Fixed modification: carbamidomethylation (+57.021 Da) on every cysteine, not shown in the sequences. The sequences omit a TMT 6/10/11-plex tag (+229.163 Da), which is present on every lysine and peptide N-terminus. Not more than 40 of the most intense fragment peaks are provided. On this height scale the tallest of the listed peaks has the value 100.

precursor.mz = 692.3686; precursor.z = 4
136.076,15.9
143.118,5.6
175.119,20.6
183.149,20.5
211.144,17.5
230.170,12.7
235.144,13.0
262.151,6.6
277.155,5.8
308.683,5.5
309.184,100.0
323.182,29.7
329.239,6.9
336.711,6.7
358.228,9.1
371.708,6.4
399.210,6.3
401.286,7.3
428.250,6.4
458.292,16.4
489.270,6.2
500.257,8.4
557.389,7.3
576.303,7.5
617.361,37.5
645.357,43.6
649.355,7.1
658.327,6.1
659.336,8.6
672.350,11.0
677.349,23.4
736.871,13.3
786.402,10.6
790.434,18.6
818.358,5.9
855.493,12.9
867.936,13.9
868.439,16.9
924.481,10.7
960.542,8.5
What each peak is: {"y1 +R": 175.12, "y3 +LL": 401.29, "y4 +R": 557.39, "y5²⁺ +D": 336.71, "y11²⁺": 672.35, "y12²⁺ +E": 736.87, "y13²⁺ +V": 786.40, "y14²⁺ +Y": 867.94, "y15²⁺ +I": 924.48, "b1 +Q": 358.23, "b4-CH4SO": 645.36, "b6-CH4SO": 855.49, "Y immonium": 136.08, "tag ion": 230.17, "y14²⁺ iso1": 868.44}
Leading candidate: QM(+15.99)GFPLIYVEAEQVEDDRLLR, probability 0.90
PTMs: oxidation on M2
Molecular formula: C120[13C]4H197N30[15N]O38S
Monoisotopic mass: 2765.4261 Da
Explained intensity: 36%
Residues the ladder does not order: M2-L6, A11-D16

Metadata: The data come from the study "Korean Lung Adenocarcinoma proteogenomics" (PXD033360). The sample material stems from Homo sapiens. Protein digestion was performed with trypsin. Tandem mass spectra were obtained on Q Exactive by means of HCD fragmentation.